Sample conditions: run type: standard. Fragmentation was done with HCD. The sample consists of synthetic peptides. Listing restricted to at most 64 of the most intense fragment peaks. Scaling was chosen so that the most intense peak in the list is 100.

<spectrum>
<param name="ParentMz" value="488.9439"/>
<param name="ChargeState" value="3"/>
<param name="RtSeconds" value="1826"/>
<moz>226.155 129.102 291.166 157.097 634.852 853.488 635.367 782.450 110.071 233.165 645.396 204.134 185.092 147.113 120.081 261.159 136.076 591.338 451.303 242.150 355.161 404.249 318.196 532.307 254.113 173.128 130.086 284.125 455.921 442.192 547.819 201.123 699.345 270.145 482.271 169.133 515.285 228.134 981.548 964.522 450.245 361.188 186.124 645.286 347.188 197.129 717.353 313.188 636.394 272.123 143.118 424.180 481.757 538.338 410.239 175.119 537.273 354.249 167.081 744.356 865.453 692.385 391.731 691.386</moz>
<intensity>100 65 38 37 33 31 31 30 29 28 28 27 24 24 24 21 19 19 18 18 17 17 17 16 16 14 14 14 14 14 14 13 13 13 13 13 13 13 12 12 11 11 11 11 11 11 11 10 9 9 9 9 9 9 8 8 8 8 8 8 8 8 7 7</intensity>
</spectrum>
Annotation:
mz,ion
147.113,y1 +K
204.134,y2 +G
291.166,y3 +S
404.249,y4 +L
532.307,y5 +Q
645.396,y6 +L
782.450,y7 +H
391.731,y7²⁺
853.488,y8 +A
981.548,y9 +Q
547.819,y10²⁺ +L
591.338,y11²⁺ +S
634.852,y12²⁺ +S
455.921,y13³⁺ +P
197.129,b2 +VP
129.102,y1-H2O
130.086,y1-NH3
186.124,y2-H2O
515.285,y5-NH3
964.522,y9-NH3
482.271,y9-H2O²⁺
169.133,a2
254.113,internal PSS-H2O
272.123,internal PSS
313.188,internal LQA
450.245,internal LQAH
110.071,Imm-H
Sequence: VPSSLQAHLQLSGK
P(correct): 99%
Mods: none
Theoretical neutral mass: 1463.8096 Da
Bonds covered: 13 of 13
Measured neutral mass: 1463.810 Da
Order not fixed by the main ion series: none